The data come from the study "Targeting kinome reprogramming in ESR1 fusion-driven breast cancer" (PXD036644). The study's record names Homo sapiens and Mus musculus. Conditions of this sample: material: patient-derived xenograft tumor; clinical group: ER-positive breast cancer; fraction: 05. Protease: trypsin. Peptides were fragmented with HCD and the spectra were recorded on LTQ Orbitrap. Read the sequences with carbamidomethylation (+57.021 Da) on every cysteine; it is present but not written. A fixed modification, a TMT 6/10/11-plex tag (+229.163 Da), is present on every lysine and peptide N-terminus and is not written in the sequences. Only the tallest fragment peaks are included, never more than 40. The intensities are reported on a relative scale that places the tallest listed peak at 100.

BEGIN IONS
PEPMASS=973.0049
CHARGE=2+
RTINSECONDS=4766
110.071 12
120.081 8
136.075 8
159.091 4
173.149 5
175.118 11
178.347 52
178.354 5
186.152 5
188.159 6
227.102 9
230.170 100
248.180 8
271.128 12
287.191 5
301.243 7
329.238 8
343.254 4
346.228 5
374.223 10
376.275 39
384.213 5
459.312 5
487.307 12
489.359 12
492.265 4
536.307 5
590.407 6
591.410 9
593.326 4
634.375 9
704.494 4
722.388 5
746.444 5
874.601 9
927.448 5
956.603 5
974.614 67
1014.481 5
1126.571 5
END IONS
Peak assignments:
120.081: immonium F
230.170: tag ion
287.191: b1
346.228: a2
374.223: b2
376.275: y1
459.312: a3
487.307: b3
536.307: y2
593.326: y3
634.375: b4
Best candidate: GSLFMCSIVQGCK
ID confidence: secure
PTMs: only the fixed ones
Calculated mass: 1944.0037 Da
Share of listed intensity explained: 40%
Cleavages seen: 7 of 12